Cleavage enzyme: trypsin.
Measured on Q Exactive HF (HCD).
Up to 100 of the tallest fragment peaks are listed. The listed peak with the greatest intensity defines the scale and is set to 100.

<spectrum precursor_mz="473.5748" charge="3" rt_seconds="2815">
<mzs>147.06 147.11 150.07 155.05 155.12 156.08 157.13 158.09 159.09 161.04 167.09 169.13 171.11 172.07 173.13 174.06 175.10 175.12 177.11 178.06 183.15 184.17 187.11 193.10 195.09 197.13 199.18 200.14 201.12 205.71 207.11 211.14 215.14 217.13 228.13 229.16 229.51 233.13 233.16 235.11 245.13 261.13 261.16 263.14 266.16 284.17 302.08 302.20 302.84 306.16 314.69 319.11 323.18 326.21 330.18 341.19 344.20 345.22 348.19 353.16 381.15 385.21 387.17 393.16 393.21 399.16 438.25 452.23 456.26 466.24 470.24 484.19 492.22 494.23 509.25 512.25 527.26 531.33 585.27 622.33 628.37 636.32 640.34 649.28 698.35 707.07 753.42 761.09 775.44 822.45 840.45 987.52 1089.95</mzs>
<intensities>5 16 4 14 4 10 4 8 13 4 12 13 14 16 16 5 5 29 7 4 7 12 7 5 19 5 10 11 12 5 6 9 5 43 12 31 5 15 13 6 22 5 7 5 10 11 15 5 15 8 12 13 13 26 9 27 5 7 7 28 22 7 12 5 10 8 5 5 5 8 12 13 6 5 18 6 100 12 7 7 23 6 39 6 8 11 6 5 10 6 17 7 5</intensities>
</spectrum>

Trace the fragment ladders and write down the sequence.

A neutral mass of 1417.703 Da follows from the precursor at m/z 473.5748 with charge 3+.

From the C-terminus, the y series, with water plus one proton (19.018) as its origin:
y1 147.11: +128.09 = K
y2 284.17: +137.06 = H
y3 341.19: +57.02 = G
y4 470.24: +129.05 = E
y5 527.26: +57.02 = G
y6 640.34: +113.08 = L/I
y7 753.42: +113.08 = L/I
y8 840.45: +87.03 = S
y9 987.52: +147.07 = F
Interval from the last y ion to the full peptide (MH+): 431.19 = an open gap

Start at 1.007 (a proton) and follow the b series from the N-terminus:
b2 172.07: +171.06 = possibly G + N (order not shown)
b3 319.11: +147.04 = M(+15.99)

Across the two ladders, b 319.11 to the complement of y 987.52: 113.09 = L/I

Putting the steps together: [171.06 Da]M(+15.99)LFSLLGEGHK. This is not a full sequence. Leu and Ile weigh the same, so both are written L.

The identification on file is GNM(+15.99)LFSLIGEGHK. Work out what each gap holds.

- GN: calculated 171.064, observed 171.06
The whole peptide comes to 1417.702 Da, against 1417.703 measured.

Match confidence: 0.99
Labelled peaks:
  527.26 y5
  640.34 y6
  341.19 y3
  381.15 internal GEGH
  509.25 y5-H2O
  840.45 y8
  147.11 y1
  172.07 b2
  302.08 b3-NH3
  155.05 b2-NH3
  319.11 b3
  470.24 y4
  284.17 y2
  266.16 y2-H2O
  330.18 internal LFS-H2O
  348.19 internal LFS
  622.33 y6-H2O
  987.52 y9
  753.42 y7
  822.45 y8-H2O
  452.23 y4-H2O